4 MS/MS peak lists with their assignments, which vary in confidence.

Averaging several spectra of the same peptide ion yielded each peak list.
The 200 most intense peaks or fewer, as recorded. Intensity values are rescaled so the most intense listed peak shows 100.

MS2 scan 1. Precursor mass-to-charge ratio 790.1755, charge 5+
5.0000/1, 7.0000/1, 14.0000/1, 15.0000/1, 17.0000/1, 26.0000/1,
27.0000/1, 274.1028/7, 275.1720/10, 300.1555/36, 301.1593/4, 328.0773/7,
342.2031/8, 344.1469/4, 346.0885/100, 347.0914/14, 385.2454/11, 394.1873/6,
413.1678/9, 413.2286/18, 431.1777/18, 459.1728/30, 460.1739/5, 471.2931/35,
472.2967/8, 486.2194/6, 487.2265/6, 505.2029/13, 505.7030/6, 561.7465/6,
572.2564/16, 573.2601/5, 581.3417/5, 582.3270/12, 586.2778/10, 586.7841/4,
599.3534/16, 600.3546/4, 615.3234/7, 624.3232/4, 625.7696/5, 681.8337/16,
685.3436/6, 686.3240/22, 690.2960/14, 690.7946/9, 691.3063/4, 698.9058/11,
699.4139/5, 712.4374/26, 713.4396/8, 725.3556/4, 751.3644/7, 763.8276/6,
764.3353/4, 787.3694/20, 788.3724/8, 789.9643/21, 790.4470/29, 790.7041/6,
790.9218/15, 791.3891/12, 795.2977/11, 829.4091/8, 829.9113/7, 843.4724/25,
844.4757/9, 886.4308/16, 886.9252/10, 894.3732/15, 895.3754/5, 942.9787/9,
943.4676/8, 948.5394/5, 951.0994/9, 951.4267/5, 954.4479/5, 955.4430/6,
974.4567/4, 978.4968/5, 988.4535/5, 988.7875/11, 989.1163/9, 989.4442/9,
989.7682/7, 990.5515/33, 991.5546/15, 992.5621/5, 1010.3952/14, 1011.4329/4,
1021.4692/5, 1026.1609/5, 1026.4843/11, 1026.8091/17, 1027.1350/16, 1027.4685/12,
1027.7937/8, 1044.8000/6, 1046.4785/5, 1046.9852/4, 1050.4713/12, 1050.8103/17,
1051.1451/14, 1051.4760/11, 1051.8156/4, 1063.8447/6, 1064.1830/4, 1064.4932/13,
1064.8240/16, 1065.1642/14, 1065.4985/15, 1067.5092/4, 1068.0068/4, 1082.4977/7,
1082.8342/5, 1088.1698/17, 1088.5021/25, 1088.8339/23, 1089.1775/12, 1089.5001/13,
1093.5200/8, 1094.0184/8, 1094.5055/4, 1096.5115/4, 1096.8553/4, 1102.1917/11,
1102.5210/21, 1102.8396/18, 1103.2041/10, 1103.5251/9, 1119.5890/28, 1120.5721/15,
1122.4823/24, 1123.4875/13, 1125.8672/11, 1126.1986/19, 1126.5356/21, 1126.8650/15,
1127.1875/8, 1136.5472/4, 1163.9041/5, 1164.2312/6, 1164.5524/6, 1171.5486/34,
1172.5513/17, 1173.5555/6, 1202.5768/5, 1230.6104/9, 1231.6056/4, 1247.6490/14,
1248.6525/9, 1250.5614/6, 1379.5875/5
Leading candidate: GKYSMPVPMMNIIN(+0.98)GGEHADNN(+0.98)VDIQEFMIQPVGAK (outside chance); else GKYSMPVPMMNIIN(+0.98)GGEHADN(+0.98)NVDIQEFMIQPVGAK (outside chance); else GKYSMPVPMMN(+0.98)IIN(+0.98)GGEHADNNVDIQEFMIQPVGAK (outside chance); else GKYSMPVPMMNIINGGEHADN(+0.98)N(+0.98)VDIQEFMIQPVGAK (outside chance)
Annotation (first sequence):
y3: 275.1720
int. IIN(+0.98): 342.2031
y5: 471.2931
y5 isotope: 472.2967
int. DIQE: 486.2194
y6-NH3: 582.3270
y6: 599.3534
y6 isotope: 600.3546
y11-H2O 2+: 615.3234
y11 2+: 624.3232
y7: 712.4374
y7 isotope: 713.4396
y8: 843.4724
y8 isotope: 844.4757
b9-NH3: 974.4567
y9: 990.5515
y9 isotope: 991.5546
y9 2nd isotope: 992.5621
y10: 1119.5890
y11-NH3: 1230.6104
y11-NH3 isotope: 1231.6056
y11: 1247.6490
y11 isotope: 1248.6525

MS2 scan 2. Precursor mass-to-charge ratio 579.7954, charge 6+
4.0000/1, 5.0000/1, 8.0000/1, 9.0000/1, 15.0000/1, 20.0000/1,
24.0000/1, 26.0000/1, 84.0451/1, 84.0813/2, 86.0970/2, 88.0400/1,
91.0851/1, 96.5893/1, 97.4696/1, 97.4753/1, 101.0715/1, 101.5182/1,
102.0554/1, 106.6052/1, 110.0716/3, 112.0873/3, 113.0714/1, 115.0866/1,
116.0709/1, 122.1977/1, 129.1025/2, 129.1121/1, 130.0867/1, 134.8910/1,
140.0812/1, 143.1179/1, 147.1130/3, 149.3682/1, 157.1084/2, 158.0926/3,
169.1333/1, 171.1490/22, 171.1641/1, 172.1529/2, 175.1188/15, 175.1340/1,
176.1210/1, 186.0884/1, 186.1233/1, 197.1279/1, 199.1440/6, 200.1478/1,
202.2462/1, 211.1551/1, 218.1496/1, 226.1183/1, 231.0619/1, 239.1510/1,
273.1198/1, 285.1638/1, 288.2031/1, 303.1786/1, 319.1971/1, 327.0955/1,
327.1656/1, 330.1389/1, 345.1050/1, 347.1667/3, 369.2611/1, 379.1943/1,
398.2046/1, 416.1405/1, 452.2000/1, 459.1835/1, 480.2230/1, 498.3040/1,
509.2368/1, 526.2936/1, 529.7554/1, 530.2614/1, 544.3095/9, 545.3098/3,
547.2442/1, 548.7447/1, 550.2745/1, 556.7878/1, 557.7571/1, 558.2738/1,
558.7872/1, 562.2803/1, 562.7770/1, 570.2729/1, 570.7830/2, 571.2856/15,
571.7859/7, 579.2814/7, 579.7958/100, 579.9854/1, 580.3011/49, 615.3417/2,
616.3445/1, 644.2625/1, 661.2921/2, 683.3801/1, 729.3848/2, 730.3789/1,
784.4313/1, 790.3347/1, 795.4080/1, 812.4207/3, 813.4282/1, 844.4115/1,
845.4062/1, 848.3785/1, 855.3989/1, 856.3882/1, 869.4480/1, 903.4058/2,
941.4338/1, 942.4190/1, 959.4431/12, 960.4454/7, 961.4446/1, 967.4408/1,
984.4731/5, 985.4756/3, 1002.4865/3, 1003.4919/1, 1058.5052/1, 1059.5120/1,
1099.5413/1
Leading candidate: GKIIGIDLGTTNSC(+57.02)VAIMDGTTPRVLENAEGDR (probable)
Annotation:
immonium E-H2O: 84.0451
immonium K-NH3: 84.0813
immonium L/I: 86.0970
immonium D: 88.0400
immonium E: 102.0554
immonium R-NH3: 112.0873
immonium R: 129.1121
y1-H2O: 157.1084
y1-NH3: 158.0926
y1: 175.1188
y1 isotope: 176.1210
b2: 186.1233
y2-NH3: 273.1198
y3-NH3: 330.1389
y3: 347.1667
int. RVL: 369.2611
y8 2+: 452.2000
y4-NH3: 459.1835
int. RVLE: 498.3040
y5: 547.2442
y10-H2O 2+: 570.7830
y10-NH3 2+: 571.2856
y10-NH3 2+ isotope: 571.7859
parent 6+: 579.7958
y6-NH3: 644.2625
y6: 661.2921
y13 2+: 729.3848
y7: 790.3347
y8: 903.4058
y9-H2O: 984.4731
y9-H2O isotope: 985.4756
y9: 1002.4865
y9 isotope: 1003.4919

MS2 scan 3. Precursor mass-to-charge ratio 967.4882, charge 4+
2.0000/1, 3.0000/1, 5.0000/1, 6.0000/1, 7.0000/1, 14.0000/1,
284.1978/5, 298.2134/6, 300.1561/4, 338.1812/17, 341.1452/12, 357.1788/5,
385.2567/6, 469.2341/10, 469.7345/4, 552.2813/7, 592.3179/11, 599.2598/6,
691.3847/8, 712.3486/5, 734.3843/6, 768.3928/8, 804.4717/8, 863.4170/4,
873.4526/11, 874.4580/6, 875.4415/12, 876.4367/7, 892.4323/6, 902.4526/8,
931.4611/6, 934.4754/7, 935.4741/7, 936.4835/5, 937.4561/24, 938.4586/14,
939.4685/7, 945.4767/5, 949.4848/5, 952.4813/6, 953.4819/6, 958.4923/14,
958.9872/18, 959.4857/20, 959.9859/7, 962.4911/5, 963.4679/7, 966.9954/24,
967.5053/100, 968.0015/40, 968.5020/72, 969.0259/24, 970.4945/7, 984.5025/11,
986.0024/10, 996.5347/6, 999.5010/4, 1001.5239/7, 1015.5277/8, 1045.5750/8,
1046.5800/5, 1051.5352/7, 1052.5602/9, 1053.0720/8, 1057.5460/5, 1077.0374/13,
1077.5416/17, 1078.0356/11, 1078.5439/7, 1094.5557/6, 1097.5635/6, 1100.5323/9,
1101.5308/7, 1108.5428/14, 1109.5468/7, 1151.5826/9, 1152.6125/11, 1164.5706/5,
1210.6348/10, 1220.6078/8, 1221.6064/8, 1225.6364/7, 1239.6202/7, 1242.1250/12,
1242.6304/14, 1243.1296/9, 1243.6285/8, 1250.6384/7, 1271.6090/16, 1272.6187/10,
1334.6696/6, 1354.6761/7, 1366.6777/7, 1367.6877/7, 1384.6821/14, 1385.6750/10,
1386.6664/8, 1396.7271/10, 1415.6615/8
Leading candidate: GPGEPPPTLFDYLPADGLLVVDESHVTIPQIGGM(+15.99)YR (probable)
Annotation:
int. GLL: 284.1978
y2: 338.1812
b4: 341.1452
int. ADGL: 357.1788
y8 2+: 469.2341
y8 2+ isotope: 469.7345
y5: 599.2598
y6: 712.3486
y8-CH4SO: 873.4526
y8-CH4SO isotope: 874.4580
y8: 937.4561
y8 isotope: 938.4586
y8 2nd isotope: 939.4685
y17 2+: 958.9872
y17 2+ isotope: 959.4857
y17 2+ 2nd isotope: 959.9859
y18 2+: 1015.5277
b11: 1108.5428
b11 isotope: 1109.5468
y10: 1151.5826
y23 2+: 1242.1250
y23 2+ isotope: 1242.6304
y23 2+ 2nd isotope: 1243.1296
y23 2+ 3rd isotope: 1243.6285
y11: 1250.6384
b12: 1271.6090
b12 isotope: 1272.6187
b13-H2O: 1366.6777
b13-H2O isotope: 1367.6877
b13: 1384.6821
b13 isotope: 1385.6750
b13 2nd isotope: 1386.6664

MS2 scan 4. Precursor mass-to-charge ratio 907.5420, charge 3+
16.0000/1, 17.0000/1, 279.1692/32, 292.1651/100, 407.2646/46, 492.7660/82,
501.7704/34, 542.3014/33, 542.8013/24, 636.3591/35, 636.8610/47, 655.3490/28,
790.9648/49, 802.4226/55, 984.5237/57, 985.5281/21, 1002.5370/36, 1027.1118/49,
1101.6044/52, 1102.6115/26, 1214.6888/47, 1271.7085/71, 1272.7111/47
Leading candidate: GRLDNVFVTVIGLLTILNIVYKLF (probable)
Annotation:
y2: 279.1692
int. YK: 292.1651
y3: 407.2646
b9-H2O 2+: 492.7660
b9 2+: 501.7704
b10-H2O 2+: 542.3014
b10-H2O 2+ isotope: 542.8013
b12 2+: 636.3591
b12 2+ isotope: 636.8610
b6: 655.3490
b15-H2O 2+: 790.9648
b7: 802.4226
b9-H2O: 984.5237
b9-H2O isotope: 985.5281
b9: 1002.5370
b10: 1101.6044
b10 isotope: 1102.6115
b11: 1214.6888
b12: 1271.7085
b12 isotope: 1272.7111

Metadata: Source species: Escherichia coli. The technique used to fragment the peptides was HCD.